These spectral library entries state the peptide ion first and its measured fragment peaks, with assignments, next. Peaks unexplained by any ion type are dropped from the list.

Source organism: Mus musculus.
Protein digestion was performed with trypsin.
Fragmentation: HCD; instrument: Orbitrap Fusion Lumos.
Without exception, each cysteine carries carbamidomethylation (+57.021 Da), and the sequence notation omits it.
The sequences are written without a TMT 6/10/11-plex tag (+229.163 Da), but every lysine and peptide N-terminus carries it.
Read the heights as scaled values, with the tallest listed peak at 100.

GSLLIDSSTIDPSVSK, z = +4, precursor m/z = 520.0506
157.10(4) = internal-PS-CO, 167.08(4) = internal-PS-H2O, 175.07(4) = internal-SS, 185.09(6) = internal-PS, 203.07(5) = internal-DS, 229.12(8) = internal-ID, 230.17(12) = intact tag, 282.11(5) = internal-DPS-H2O
300.12(3) = internal-DPS, 330.17(4) = internal-TID, 346.23(4) = a2, 373.73(4) = y5^2, 374.22(20) = b2, 376.28(25) = y1, 459.31(19) = a3, 463.31(87) = y2
487.31(72) = b3, 562.38(22) = y3, 572.40(14) = a4, 600.39(100) = b4, 649.41(18) = y4, 713.48(15) = b5, 728.45(5) = y5-H2O, 746.46(37) = y5
828.50(18) = b6, 861.49(10) = y6, 915.53(5) = b7, 984.56(4) = b8-H2O, 1085.60(5) = b9-H2O, 1086.61(5) = b9-H2O M+1
Estimated probability: 99%